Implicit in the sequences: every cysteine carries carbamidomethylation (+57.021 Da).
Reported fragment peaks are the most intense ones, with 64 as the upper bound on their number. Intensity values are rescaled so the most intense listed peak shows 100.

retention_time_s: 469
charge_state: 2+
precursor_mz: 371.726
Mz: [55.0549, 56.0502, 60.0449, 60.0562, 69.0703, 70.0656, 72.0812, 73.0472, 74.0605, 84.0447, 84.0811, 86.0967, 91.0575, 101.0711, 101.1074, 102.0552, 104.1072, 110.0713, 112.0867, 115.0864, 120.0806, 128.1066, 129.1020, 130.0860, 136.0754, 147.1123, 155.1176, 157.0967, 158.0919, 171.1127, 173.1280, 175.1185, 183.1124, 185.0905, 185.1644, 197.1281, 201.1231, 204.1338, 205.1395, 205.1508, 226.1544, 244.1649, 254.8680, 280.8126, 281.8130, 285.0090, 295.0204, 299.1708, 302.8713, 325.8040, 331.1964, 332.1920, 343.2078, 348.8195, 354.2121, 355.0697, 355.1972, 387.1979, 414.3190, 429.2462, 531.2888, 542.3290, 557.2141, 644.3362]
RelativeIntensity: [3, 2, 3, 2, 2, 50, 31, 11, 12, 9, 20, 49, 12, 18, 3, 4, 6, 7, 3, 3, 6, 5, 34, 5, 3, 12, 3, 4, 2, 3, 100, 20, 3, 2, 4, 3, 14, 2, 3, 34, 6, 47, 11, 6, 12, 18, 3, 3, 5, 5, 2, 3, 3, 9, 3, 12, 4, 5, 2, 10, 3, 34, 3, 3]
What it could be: {"TVIPANK": "75%", "other": "25%"}
Labelled peaks: 173.1280 a2 | 70.0656 imm. P | 86.0967 imm. L/I | 129.1020 y1-H2O | 542.3290 y5 | 72.0812 imm. V | 84.0811 imm. K-NH3 | 201.1231 b2 | 147.1123 y1 | 74.0605 a1 | 429.2462 y4 | 130.0860 y1-NH3 | 332.1920 y3 | 101.1074 imm. K | 183.1124 b2-H2O

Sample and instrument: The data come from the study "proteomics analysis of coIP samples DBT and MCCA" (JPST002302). This one is from Mus musculus. Sample conditions: genotype: wild type; treatment: IgG control pull-down. Digest: trypsin. Fragmentation was carried out by HCD, with Q Exactive as the instrument.